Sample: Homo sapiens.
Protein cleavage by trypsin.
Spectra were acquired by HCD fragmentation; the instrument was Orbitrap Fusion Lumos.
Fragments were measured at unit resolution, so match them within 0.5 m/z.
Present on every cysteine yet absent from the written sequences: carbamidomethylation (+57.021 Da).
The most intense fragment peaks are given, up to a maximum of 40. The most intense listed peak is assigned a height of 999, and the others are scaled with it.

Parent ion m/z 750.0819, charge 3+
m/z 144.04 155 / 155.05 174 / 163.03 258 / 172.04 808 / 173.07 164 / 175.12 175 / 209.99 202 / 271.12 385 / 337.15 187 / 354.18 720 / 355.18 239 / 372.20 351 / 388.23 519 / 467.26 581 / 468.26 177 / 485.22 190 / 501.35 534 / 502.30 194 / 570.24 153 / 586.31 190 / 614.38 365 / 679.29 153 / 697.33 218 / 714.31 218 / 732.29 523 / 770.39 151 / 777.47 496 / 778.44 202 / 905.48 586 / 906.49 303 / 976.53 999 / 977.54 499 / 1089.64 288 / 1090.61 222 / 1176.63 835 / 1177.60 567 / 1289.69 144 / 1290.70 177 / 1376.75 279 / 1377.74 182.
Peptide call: (+43.01)-QVTITGSAASISLAQYLINVR
ID confidence: probable
Elemental formula: C98H166N28O32
Calculated mass: 2247.2223 Da
Cleavages seen: 16 of 20
Protein match: Poly(rC)-binding protein 2 (PCBP2, Q15366)
Location: 334-354
Matched peaks: [(175.12, "y1"), (388.23, "y3"), (501.35, "y4"), (614.38, "y5"), (777.47, "y6"), (905.48, "y7"), (976.53, "y8"), (1089.64, "y9"), (1176.63, "y10"), (1289.69, "y11"), (1376.75, "y12"), (172.04, "b1"), (271.12, "b2"), (372.20, "b3"), (485.22, "b4"), (586.31, "b5"), (354.18, "b3-H2O"), (467.26, "b4-H2O"), (144.04, "a1"), (502.30, "y4 isotope"), (778.44, "y6 isotope"), (906.49, "y7 isotope"), (977.54, "y8 isotope"), (1090.61, "y9 isotope"), (1177.60, "y10 isotope"), (1377.74, "y12 isotope")]